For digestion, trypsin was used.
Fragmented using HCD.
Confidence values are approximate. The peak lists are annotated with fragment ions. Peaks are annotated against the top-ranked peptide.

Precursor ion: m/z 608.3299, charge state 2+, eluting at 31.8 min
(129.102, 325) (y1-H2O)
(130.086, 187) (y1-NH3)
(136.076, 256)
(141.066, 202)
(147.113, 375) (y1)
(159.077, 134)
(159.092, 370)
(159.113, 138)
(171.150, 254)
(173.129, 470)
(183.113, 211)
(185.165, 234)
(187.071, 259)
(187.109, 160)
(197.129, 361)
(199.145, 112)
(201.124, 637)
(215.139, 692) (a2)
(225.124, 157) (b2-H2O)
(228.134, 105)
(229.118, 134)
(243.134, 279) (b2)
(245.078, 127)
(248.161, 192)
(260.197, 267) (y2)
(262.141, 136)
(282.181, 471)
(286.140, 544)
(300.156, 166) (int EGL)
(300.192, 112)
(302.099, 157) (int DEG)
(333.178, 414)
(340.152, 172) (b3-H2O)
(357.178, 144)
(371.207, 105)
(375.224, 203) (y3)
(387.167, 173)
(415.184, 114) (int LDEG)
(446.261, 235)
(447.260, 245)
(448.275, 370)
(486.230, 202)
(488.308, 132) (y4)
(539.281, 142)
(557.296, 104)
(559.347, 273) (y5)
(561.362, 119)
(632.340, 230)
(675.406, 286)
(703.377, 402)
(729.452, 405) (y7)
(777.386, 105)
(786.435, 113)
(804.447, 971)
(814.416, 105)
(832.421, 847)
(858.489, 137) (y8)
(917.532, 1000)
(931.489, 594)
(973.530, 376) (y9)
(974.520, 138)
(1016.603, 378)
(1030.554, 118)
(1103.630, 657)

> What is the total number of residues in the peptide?
11 amino acid residues.

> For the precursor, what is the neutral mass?
Result 1214.645 Da; calc: (m/z − 1.00728) × 2.

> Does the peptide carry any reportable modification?
Negative.

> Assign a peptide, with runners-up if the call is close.
ELDEGLALDIK
Confidence: confident
Probably mixed in: ADVVEAWIADK [z=2] - b2 187.07; y2 262.14; b3 286.14; y3 333.18; y4 446.26; y5 632.34; y6 703.38; y7 832.42; y8 931.49; y9 1030.55